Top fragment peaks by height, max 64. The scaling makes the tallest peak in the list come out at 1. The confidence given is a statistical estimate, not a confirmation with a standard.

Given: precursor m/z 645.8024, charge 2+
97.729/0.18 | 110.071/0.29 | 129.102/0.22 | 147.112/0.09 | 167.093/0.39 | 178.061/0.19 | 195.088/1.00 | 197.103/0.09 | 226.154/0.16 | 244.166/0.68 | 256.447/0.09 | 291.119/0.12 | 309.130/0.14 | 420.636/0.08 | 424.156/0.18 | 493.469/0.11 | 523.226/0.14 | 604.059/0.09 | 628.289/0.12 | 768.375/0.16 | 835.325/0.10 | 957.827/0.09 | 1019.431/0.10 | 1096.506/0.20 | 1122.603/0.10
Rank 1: GHNDVWNSHPK - very high, 99%
Molecular formula: C56H79N19O17; Share of listed intensity explained: 74%; Species: Chlamydomonas reinhardtii; Order not shown by the fragments: G1-H2, W6-H9
Ion assignments: imm. H 110.071 | y1-H2O 129.102 | y1 147.112 | a2 167.093 | b2 195.088 | y2-H2O 226.154 | y2 244.166 | b3-H2O 291.119 | b3 309.130 | b4 424.156 | b5 523.226 | y6 768.375 | y9 1096.506

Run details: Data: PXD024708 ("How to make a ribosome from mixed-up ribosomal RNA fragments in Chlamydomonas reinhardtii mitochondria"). Sample species: Chlamydomonas reinhardtii. enzyme=trypsin. The spectra were recorded on Q Exactive.